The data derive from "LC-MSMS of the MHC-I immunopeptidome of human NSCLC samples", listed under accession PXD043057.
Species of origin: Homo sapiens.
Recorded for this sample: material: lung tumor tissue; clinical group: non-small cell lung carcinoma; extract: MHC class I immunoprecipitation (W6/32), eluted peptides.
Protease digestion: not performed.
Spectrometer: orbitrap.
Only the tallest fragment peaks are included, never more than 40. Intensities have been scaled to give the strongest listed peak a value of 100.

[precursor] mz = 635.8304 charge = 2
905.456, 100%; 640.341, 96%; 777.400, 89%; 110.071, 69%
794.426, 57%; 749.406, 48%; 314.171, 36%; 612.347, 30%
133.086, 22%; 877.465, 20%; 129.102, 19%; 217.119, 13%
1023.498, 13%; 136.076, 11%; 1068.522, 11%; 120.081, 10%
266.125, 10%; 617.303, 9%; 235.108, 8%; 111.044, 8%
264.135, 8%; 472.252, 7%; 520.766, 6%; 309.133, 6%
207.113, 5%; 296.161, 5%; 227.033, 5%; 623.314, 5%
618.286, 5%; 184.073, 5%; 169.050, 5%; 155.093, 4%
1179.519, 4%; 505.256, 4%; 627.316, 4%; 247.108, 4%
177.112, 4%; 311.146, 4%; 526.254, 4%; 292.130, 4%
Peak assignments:
905.46: b8
640.34: b6
777.40: b7
110.07: imm(H)
749.41: a7
612.35: a6
877.47: a8
136.08: imm(Y)
1068.52: b9
266.13: int(HQ)
235.11: int(YA)
264.14: int(QY-28)
472.25: b4
207.11: int(YA-28)
623.31: b6-17
627.32: precursor-17^2
526.25: b9-17^2
292.13: int(QY)
Hits:
1. REVSPAHQYAL	high, 99%
Formula: C56H87N17O17; Intensity explained: 68%; Cleavages seen: 5 of 10; From protein: Prenylated Rab acceptor protein 1 (RABAC1, Q9UI14); Position in protein: 124-134; Species: Homo sapiens